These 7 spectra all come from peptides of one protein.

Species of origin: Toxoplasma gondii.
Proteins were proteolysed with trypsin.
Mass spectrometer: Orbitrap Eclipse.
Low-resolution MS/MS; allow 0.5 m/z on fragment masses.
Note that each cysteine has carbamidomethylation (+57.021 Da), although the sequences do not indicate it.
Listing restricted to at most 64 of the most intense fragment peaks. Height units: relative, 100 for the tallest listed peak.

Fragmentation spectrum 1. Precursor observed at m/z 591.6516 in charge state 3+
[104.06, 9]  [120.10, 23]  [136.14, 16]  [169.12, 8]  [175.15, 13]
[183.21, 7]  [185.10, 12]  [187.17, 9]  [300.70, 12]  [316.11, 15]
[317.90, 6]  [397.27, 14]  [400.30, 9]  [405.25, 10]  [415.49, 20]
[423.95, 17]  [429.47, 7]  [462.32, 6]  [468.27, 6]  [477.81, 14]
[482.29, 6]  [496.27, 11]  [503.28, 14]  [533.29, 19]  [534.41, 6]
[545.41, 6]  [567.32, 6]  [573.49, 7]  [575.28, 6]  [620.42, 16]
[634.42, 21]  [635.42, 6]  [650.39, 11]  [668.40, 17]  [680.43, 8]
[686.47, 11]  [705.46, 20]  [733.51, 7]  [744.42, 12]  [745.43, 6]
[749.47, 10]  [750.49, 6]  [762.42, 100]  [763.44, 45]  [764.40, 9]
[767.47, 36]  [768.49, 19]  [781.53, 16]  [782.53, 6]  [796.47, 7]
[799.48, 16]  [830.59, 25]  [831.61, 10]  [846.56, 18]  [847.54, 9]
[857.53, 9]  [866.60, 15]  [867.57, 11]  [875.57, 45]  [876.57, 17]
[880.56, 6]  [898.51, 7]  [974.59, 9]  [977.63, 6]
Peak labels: y1 = 175.15, y3 = 405.25, y4 = 533.29, y5 = 634.42, y5^2 = 317.90, y6 = 705.46, y7 = 762.42, y8 = 875.57, y9 = 974.59, b2 = 187.17, b7 = 686.47, b8 = 799.48, b8^2 = 400.30, b9 = 898.51, y7-H2O = 744.42, y8-H2O = 857.53, y8-H2O^2 = 429.47, b2-H2O = 169.12, b4-H2O = 397.27, b5-H2O = 496.27, b6-H2O = 567.32, b7-H2O = 668.40, b8-H2O = 781.53, b9-H2O = 880.56, y4 13C = 534.41, y5 13C = 635.42, y7 13C = 763.44, b8-H2O 13C = 782.53, y8 13C = 876.57
ID: EGLDVATLVLGATQTER [0.99]

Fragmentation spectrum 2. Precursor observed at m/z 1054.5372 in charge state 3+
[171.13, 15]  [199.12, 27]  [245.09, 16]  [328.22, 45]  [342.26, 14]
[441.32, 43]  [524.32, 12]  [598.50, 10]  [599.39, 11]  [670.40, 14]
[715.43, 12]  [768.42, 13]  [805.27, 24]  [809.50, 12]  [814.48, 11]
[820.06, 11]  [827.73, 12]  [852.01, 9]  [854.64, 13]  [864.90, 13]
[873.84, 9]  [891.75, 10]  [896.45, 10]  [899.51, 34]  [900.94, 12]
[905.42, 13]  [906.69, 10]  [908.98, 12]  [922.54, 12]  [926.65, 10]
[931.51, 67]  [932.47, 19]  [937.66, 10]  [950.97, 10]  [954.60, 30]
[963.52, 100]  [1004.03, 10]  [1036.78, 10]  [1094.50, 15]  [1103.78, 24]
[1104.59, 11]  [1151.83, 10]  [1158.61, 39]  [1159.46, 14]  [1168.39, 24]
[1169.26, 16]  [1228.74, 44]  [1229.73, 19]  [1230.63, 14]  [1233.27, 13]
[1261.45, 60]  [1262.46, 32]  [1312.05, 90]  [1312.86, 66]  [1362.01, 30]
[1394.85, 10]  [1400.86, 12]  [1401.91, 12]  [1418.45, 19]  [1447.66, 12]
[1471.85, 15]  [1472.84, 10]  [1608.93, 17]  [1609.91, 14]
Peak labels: y12 = 1228.74, y14 = 1400.86, y15 = 1471.85, y16 = 1608.93, y16^2 = 805.27, y17^2 = 854.64, y18^2 = 905.42, y19^2 = 954.60, y20^2 = 1004.03, y23^2 = 1103.78, y24^2 = 1168.39, y26^2 = 1261.45, y27^2 = 1312.05, b2 = 199.12, b3 = 328.22, b4 = 441.32, b8-H2O = 809.50, a2 = 171.13, y12 13C = 1229.73, y15 13C = 1472.84, y16 13C = 1609.91
ID: VVELVTGEEGAAVVTVHAGDPTAEETAVSAPR [0.99]

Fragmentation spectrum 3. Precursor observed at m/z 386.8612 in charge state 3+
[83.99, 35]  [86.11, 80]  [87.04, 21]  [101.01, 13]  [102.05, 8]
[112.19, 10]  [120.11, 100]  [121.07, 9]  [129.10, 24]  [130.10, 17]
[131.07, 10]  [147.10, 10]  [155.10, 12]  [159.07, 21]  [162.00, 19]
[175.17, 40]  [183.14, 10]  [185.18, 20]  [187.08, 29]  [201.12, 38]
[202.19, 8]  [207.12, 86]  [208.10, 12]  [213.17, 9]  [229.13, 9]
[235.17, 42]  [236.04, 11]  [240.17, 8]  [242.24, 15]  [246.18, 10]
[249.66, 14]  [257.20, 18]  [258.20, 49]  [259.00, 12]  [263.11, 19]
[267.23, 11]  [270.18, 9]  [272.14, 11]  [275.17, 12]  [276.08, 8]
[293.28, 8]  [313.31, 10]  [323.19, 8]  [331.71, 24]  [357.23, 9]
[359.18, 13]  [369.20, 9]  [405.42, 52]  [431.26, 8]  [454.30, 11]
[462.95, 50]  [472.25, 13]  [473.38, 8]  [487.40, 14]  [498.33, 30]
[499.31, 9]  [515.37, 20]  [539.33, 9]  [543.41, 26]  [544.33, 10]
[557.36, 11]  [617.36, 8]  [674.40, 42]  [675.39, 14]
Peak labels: y1 = 175.17, y4 = 515.37, y4^2 = 258.20, y5^2 = 331.71, y6^2 = 405.42, y7^2 = 462.95, b2 = 235.17, a2 = 207.12, imm(F) = 120.11
ID: SFDFFPSRR [0.98]

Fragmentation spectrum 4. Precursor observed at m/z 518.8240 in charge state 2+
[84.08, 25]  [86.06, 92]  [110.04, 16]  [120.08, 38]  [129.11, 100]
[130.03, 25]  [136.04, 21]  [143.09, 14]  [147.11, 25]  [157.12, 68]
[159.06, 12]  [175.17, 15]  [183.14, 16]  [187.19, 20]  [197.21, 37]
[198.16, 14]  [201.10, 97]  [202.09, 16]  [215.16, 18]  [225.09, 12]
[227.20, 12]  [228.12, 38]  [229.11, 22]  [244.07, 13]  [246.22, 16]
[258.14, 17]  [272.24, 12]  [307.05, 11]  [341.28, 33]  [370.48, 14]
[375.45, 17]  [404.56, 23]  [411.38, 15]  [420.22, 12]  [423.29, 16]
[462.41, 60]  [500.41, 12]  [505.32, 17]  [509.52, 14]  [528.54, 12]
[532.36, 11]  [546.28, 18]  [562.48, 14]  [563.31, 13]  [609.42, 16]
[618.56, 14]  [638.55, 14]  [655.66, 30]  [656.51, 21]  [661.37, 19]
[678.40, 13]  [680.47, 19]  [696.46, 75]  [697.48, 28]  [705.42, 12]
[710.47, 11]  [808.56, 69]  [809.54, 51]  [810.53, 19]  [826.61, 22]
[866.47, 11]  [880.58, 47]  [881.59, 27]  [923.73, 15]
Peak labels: y1 = 147.11, y2 = 244.07, y3 = 341.28, y6 = 638.55, y7^2 = 370.48, y8 = 826.61, y9 = 923.73, y9^2 = 462.41, b7 = 696.46, y1-H2O = 129.11, y2-NH3 = 227.20, b7-H2O = 678.40, a2 = 183.14, b7 13C = 697.48
ID: IPSTLALPPK [0.99]

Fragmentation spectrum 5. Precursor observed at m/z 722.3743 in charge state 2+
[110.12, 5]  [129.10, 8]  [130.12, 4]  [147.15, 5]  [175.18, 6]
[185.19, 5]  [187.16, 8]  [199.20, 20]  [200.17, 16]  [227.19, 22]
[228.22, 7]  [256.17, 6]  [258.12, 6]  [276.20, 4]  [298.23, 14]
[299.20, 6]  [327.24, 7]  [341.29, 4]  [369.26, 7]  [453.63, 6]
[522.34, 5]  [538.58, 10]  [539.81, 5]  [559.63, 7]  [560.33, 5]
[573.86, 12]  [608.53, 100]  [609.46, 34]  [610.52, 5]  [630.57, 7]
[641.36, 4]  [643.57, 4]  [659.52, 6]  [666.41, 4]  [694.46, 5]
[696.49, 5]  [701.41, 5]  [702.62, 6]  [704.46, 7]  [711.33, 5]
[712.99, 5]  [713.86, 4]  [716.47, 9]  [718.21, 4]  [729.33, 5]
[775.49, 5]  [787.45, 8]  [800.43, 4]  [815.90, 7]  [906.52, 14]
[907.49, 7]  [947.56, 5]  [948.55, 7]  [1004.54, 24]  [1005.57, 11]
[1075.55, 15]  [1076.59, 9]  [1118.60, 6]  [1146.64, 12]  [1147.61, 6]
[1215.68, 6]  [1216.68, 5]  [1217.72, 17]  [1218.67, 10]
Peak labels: y1 = 147.15, y2 = 276.20, y4 = 522.34, y5 = 659.52, y6 = 716.47, y7 = 787.45, y8 = 947.56, y9 = 1004.54, y10 = 1075.55, y10^2 = 538.58, y11 = 1146.64, y11^2 = 573.86, y12 = 1217.72, b2 = 227.19, b3 = 298.23, b4 = 369.26, y1-H2O = 129.10, y2-H2O = 258.12, y5-H2O = 641.36, a2 = 199.20, a4 = 341.29, imm(H) = 110.12, y9 13C = 1005.57, y10 13C = 1076.59, y11 13C = 1147.61, y12 13C = 1218.67
ID: LLAAAGCAGHFVEK [0.99]

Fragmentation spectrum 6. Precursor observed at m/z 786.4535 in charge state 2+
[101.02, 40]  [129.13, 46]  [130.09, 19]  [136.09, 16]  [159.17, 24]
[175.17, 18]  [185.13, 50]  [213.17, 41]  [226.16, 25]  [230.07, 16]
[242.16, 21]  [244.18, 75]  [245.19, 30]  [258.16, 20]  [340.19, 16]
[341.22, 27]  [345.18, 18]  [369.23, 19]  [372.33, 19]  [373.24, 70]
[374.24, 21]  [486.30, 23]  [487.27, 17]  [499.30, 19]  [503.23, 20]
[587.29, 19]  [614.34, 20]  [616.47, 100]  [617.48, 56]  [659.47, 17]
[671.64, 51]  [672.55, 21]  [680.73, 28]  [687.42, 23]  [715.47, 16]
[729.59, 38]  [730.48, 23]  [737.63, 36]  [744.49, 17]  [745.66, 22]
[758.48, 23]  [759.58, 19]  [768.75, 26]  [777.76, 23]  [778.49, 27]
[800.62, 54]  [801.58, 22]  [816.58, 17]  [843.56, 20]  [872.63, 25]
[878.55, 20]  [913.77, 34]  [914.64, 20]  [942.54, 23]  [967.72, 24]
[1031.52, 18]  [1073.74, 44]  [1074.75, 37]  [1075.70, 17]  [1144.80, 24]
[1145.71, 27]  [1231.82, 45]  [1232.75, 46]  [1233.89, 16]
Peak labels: y2 = 244.18, y3 = 372.33, y5 = 616.47, y6 = 729.59, y7 = 800.62, y8 = 913.77, y9 = 1073.74, y10 = 1144.80, y11 = 1231.82, y12^2 = 680.73, b2 = 213.17, b3 = 341.22, b5 = 499.30, b6 = 659.47, b8 = 843.56, y1-H2O = 129.13, y2-H2O = 226.16, a2 = 185.13, a7 = 744.49, precursor-H2O^2 = 777.76, y6 13C = 730.48, y7 13C = 801.58, y8 13C = 914.64, y9 13C = 1074.75
ID: VLQSACLALPFKPK [0.99]

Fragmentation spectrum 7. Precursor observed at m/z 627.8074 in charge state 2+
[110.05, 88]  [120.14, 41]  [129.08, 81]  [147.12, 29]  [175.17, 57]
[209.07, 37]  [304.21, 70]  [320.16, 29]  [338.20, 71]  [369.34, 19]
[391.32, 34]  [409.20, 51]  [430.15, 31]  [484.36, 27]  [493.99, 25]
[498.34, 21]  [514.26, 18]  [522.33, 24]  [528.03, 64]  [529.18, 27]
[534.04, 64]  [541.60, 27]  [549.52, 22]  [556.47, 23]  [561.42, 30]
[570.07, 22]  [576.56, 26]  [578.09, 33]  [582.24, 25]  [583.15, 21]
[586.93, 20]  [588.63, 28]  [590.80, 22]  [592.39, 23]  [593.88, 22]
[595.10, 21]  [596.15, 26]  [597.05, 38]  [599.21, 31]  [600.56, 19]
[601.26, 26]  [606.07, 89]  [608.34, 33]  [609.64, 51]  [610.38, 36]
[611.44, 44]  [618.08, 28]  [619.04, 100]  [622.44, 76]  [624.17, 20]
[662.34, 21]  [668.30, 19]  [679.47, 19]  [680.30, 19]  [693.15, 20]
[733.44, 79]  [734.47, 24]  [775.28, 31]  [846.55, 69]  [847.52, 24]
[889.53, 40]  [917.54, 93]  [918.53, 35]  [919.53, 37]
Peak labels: y1 = 175.17, y2 = 304.21, y7 = 733.44, y8 = 846.55, y9 = 917.54, y10^2 = 528.03, b3 = 338.20, b4 = 409.20, b5 = 522.33, b3-H2O = 320.16, b4-H2O = 391.32, precursor-H2O^2 = 619.04, imm(H) = 110.05, y7 13C = 734.47, y8 13C = 847.52, y9 13C = 918.53
ID: EAHALGSLGDER [0.99]

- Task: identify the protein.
  NUP210 Ig-like domain-containing protein (TGME49_297745, S8GJZ6).